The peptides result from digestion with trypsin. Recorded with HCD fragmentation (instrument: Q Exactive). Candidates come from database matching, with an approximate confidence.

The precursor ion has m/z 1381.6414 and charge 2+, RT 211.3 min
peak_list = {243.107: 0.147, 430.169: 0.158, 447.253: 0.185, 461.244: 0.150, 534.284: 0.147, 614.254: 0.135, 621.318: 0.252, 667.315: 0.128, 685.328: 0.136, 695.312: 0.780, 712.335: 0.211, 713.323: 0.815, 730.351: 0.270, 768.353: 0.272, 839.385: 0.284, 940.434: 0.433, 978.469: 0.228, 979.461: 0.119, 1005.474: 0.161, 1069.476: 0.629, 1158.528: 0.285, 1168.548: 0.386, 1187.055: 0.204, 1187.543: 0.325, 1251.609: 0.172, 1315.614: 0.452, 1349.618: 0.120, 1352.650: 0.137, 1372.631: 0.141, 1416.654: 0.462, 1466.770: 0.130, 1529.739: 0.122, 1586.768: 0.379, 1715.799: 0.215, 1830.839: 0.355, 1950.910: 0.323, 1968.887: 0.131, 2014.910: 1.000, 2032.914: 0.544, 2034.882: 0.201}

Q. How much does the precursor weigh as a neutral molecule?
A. M = (m/z − 1.00728) × 2 = 2761.268 Da.

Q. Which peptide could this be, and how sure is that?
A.
1. AGNFGPSVW(+15.99)DEGLTFVETAM(+15.99)SSGGSVK [0.90]

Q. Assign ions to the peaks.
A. y19-H2O 2014.910 | b8-NH3 713.323 | y11 1069.476 | y19 2032.914 | y14 1416.654 | y13 1315.614 | y10 940.434 | y12 1168.548 | y16 1586.768 | y18 1830.839 | y22 2+ 1158.528 | y9 839.385 | y8 768.353 | b8 730.351 | y7 621.318 | y17 1715.799 | b8-H2O 712.335 | y23 2+ 1187.055 | y5 447.253 | y13-CH4SO 1251.609 | y11-CH4SO 1005.474 | b5-NH3 430.169 | b3 243.107 | y6 534.284 | precursor-H2O 2+ 1372.631 | b7-NH3 614.254 | y15 1529.739

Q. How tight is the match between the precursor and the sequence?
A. The computed m/z is 1381.6343; the error is therefore +5.1 ppm.

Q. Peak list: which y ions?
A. y5, y6, y7, y8, y9, y10, y11, y12, y13, y14, y15, y16, y17, y18, y19, y22 and y23.

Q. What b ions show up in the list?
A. b3 and b8.

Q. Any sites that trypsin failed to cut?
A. Missed sites: 0.